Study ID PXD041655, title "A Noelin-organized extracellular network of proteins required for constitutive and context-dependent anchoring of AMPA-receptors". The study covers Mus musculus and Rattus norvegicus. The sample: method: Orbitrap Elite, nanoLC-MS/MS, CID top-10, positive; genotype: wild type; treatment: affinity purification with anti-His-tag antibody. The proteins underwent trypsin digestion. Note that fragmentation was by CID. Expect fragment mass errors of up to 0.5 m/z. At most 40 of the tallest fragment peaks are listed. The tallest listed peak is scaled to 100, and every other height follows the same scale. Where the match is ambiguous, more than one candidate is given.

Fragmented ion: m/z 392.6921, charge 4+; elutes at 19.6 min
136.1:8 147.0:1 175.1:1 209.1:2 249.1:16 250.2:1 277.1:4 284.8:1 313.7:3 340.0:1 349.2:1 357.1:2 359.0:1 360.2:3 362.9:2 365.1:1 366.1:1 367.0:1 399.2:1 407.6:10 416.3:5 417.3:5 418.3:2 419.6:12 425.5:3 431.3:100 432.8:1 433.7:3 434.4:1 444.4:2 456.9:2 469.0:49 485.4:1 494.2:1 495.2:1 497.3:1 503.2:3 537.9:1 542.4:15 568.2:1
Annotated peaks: 360.2 = y3; 433.7 = y8²⁺; 407.6 = y11³⁺; 431.3 = y12³⁺; 469.0 = y13³⁺; 277.1 = b2; 249.1 = a2 or y4²⁺; 542.4 = y10²⁺ or b5
Peptide call: YLAHGC[Carbamidomethyl]VAQAHGQR
Estimated probability: 99%
Competing matches: none
Modified residues: carbamidomethylation on C6
Chemical formula: C66H102N24O19S
Theoretical neutral mass: 1566.7474 Da
Precursor mass error: -5.1 ppm
Bonds covered: 5 of 13
Organism: Mus musculus
Precursor neutral mass: 1566.739 Da
Order not fixed by the main ion series: H4-C6, V7-H11, G12-R14